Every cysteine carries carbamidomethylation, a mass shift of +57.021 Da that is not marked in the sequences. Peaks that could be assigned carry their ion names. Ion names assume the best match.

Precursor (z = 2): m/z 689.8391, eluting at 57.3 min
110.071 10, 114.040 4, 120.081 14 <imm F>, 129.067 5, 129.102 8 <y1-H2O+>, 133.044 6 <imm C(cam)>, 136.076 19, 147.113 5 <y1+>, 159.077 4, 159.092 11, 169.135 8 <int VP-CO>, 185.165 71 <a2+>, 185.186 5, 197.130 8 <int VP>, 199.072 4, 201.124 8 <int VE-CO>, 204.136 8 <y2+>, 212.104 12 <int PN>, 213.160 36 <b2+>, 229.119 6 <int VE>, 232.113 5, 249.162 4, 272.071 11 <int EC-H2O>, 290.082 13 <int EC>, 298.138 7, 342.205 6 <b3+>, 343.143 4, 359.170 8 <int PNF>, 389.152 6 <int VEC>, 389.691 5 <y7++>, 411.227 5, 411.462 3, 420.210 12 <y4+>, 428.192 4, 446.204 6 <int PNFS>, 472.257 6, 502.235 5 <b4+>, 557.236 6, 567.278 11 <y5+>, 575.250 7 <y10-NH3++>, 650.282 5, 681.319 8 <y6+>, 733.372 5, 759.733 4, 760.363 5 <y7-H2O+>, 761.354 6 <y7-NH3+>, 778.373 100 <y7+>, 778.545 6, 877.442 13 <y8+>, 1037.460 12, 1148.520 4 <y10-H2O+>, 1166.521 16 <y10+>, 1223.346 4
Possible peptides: {"LVECVPNFSEGK": "secure"}
Mods: only the fixed ones
Formula: C60H95N15O20S
Precursor mass error: +2.8 ppm
Share of listed intensity explained: 75%
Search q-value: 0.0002
Source protein: Formimidoyltransferase-cyclodeaminase (FTCD, O95954)
Location: 4-15
Measured neutral mass: 1377.664 Da
Peptide ends: one end was not made by the enzyme

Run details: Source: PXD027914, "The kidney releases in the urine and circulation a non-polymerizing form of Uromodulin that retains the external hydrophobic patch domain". Sample source (organism): Homo sapiens. Experimental condition: material: urine; method: Orbitrap Exploris 480, FAIMS 3 compensation voltages, 180 min gradient. Cleaved with trypsin. Fragmented using HCD.